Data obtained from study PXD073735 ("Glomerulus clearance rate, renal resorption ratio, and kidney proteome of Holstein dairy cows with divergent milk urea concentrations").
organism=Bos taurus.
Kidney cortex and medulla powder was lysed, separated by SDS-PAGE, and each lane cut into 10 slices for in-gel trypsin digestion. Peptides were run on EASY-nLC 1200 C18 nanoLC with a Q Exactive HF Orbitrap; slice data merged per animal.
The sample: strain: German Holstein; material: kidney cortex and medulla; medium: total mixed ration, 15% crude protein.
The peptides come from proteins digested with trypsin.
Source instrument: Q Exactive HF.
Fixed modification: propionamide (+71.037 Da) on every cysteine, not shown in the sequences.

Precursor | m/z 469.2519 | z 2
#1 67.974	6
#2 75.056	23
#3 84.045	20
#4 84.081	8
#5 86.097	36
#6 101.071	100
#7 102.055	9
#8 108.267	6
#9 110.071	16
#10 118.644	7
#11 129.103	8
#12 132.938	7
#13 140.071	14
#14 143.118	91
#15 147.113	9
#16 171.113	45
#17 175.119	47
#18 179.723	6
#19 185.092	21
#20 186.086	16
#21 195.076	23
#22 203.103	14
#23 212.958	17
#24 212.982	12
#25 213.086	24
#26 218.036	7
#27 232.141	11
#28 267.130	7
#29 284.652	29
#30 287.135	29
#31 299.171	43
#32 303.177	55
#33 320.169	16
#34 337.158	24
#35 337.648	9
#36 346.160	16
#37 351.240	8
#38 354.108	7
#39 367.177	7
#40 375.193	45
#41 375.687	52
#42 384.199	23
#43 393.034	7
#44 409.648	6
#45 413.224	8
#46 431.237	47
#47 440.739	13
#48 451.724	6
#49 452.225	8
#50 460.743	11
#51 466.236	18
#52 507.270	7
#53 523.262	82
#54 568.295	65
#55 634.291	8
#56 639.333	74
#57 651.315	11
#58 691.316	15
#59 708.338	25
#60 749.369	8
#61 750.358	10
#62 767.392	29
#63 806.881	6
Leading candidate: GLQAHQAGR (0.99)
Monoisotopic mass: 936.4890 Da | Precursor mass error: +0.3 ppm | From protein: Mitochondrial inner membrane protein Mpv17 (MPV17, Q2KIN6) | Residues: 42-50 | Protein's organism: Bos taurus | Order not shown by the fragments: none
Annotated peaks: 101.071 = immonium Q, 143.118 = a2, 639.333 = y6, 568.295 = y5, 303.177 = y3, 375.687 = y7-NH3^2+, 431.237 = y4, 175.119 = y1, 171.113 = b2, 299.171 = b3, 86.097 = immonium L/I, 767.392 = y7, 284.652 = y5^2+, 384.199 = y7^2+, 84.045 = immonium Q-NH3, 110.071 = immonium H, 320.169 = y6^2+, 440.739 = y8^2+, 460.743 = prec-NH3^2+, 232.141 = y2, 750.358 = y7-NH3, 413.224 = y4-H2O, 507.270 = b5